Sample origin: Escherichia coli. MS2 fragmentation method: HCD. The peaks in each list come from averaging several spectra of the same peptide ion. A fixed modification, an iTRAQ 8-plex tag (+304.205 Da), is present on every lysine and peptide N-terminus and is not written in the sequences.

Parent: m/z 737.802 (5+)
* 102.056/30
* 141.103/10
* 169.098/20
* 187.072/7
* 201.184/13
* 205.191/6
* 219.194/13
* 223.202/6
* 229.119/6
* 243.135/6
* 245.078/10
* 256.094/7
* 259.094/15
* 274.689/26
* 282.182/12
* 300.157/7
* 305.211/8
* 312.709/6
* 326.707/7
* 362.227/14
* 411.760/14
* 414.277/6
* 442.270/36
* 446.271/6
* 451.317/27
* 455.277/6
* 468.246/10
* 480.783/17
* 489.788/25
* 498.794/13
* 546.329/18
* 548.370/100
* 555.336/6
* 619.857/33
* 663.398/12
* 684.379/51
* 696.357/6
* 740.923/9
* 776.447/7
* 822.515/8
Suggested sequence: HPLAVSSLEELAN[Deamidated]GTFLPAIGEIDELDPK (prob. 0.99)
PTMs: deamidation on N13 | Explained intensity: 88% | Residues whose order the peaks leave open: P2-L3, N13-L26
Annotated peaks: imm(E) at 102.056, int(PA-CO) at 141.103, int(PA) at 169.098, int(AN[Deamidated]) at 187.072, int(ID) at 229.119, int(LE) at 243.135, int(DE) at 245.078, int(EE) at 259.094, y2++ at 274.689, int(PLA) at 282.182, int(LAN[Deamidated]) at 300.157, intact tag at 305.211, b3++ at 326.707, b4++ at 362.227, b5++ at 411.760, a1 at 414.277, b1 at 442.270, b6-H2O++ at 446.271, y1 at 451.317, b6++ at 455.277, int(PAIGE) at 468.246, b7-H2O++ at 489.788, b7++ at 498.794, b8-H2O++ at 546.329, y2 at 548.370, b8++ at 555.336, b9++ at 619.857, y3 at 663.398, b10++ at 684.379, b11++ at 740.923, b12++ at 776.447, b5 at 822.515